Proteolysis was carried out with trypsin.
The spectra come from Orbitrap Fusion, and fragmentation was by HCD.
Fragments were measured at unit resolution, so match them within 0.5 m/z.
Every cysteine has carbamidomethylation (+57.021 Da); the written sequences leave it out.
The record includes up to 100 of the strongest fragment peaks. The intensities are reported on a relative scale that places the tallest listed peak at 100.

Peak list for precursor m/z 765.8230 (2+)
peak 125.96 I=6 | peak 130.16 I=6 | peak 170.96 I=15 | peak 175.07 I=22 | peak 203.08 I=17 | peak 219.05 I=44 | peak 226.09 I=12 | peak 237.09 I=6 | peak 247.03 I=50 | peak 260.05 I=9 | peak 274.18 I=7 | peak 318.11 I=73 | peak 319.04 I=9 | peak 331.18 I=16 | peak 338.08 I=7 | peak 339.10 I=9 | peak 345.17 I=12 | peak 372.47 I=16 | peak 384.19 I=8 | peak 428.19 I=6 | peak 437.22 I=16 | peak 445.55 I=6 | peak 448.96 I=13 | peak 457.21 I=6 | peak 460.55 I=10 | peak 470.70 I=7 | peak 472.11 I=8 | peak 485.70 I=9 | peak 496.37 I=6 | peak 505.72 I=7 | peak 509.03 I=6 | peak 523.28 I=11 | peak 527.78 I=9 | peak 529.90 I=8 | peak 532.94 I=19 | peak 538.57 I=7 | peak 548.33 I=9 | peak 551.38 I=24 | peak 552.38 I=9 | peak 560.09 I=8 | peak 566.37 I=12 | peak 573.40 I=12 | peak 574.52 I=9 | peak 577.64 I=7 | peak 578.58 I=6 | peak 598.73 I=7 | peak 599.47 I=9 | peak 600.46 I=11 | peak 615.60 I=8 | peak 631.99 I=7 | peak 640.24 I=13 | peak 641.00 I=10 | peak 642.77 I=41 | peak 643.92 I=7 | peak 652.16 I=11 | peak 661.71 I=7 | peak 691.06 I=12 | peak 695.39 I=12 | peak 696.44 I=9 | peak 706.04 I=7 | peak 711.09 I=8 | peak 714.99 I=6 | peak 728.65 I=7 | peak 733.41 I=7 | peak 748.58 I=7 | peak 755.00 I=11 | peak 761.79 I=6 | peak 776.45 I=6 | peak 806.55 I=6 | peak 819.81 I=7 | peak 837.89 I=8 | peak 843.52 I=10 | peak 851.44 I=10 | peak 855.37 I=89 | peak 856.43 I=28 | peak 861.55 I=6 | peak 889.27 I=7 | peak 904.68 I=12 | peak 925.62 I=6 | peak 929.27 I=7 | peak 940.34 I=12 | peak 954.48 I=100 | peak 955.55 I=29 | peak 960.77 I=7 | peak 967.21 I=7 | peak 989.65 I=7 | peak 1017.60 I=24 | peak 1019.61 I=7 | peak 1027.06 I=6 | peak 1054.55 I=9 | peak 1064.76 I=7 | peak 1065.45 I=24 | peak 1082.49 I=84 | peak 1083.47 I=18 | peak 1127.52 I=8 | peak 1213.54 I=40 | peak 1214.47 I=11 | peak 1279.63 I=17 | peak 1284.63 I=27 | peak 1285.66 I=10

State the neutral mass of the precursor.
Take the m/z, subtract 1.00728, multiply what remains by 2, and you get 1529.631 Da.

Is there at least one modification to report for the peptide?
No, nothing to report.

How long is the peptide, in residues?
Its length is 12 residues.

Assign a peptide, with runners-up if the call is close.
1. DMAMQVCEEYVR (0.99)

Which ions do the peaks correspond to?
954.48 is y7, 855.37 is y6, 1082.49 is y8, 318.11 is b3, 247.03 is b2, 219.05 is a2, 642.77 is y10(2+), 1213.54 is y9, 955.55 is y7 isotope, 856.43 is y6 isotope, 1284.63 is y10, 1065.45 is y8-NH3, 175.07 is y1, 1083.47 is y8 isotope, 437.22 is y3, 695.39 is y5, 566.37 is y4, 1214.47 is y9 isotope, 1285.66 is y10 isotope, 560.09 is b5-NH3, 274.18 is y2, 428.19 is y6(2+)